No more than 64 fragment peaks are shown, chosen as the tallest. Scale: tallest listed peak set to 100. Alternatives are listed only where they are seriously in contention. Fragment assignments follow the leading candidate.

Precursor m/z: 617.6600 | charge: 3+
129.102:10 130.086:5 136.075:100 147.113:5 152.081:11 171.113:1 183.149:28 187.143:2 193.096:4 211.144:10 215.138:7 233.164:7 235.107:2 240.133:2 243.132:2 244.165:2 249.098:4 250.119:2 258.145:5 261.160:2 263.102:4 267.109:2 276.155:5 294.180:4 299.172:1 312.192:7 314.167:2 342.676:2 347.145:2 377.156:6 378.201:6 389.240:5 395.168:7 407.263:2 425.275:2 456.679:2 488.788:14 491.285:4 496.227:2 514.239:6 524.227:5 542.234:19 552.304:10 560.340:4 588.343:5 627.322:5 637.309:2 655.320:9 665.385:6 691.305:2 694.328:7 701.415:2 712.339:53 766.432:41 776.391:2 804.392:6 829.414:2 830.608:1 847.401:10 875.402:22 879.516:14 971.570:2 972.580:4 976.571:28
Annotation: 147.113 y1 +K, 276.155 y2 +E, 389.240 y3 +L, 552.304 y4 +Y, 665.385 y5 +L, 766.432 y6 +T, 879.516 y7 +I, 976.571 y8 +P, 488.788 y8++, 267.109 b2 +[Acetyl]-HS, 395.168 b3 +Q, 542.234 b4 +F, 655.320 b5 +I, 712.339 b6 +G, 875.402 b7 +Y, 129.102 y1-H2O, 130.086 y1-NH3, 258.145 y2-H2O, 249.098 b2-H2O, 377.156 b3-H2O, 524.227 b4-H2O, 637.309 b5-H2O, 694.328 b6-H2O, 152.081 a1, 514.239 a4, 627.322 a5, 171.113 int. IG, 183.149 int. PI-CO, 187.143 int. IT-CO, 211.144 int. PI, 215.138 int. IT, 233.164 int. FI-CO, 243.132 int. LE, 261.160 int. FI, 294.180 int. PIT-H2O, 312.192 int. PIT, 378.201 int. TLY, 425.275 int. PITL, 491.285 int. ITLY, 136.075 imm Y
Peptide matches:
#1 [Acetyl]-HSQFIGYPITLYLEK	toss-up, 50%
#2 [Acetyl]-HSQFLGYPITLYLEK	toss-up, 50%
The I/L forms fit the peaks equally well.
Observed mass: 1849.958 Da

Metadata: This sample is of Homo sapiens origin. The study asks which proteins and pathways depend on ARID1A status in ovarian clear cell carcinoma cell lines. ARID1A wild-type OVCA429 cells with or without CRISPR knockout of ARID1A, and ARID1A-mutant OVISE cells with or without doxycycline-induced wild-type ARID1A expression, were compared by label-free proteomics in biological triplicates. Digestion of the proteins employed trypsin. For these spectra the fragmentation method was HCD.